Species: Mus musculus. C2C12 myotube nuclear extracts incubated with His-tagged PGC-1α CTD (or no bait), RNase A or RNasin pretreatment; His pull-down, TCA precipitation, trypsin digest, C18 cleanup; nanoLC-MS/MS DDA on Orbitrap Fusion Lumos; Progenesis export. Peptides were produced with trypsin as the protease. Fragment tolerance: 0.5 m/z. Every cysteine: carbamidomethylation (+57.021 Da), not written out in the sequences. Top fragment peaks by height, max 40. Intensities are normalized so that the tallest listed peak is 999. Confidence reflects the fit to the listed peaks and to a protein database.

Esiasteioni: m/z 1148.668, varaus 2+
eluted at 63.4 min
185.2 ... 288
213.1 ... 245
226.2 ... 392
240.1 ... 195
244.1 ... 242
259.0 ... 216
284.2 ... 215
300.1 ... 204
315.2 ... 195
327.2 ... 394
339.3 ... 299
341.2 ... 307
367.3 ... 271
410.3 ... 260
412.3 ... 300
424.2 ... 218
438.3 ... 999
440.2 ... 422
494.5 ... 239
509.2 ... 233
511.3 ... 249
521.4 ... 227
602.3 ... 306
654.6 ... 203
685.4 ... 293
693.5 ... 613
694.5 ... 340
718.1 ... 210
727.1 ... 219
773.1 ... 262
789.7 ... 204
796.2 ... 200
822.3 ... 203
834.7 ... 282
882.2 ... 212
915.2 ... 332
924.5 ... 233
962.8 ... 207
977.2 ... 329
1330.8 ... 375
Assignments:
- a2, 185.2
- b2, 213.1
- y2-H2O, 226.2
- y2, 244.1
- b3, 284.2
- a4, 327.2
- y3, 341.2
- y4, 438.3
- y5 or b6-H2O, 509.2
- y7, 693.5
- y7 iso1, 694.5
- y20-H2O++, 962.8
- y13, 1330.8
Putative IDs:
- VLAATAPTAGIPILQSVPSAPPPK, 90%
Backbone bonds with an ion: 7 of 23 | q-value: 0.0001 | From protein: Protein capicua homolog (Cic, Q924A2) | Position in protein: 1781-1804 | Protein's organism: Mus musculus | Measured neutral mass: 2295.321 Da | Residues the ladder does not order: V1-L2, A4-I11, P12-V17, P18-A20, P23-K24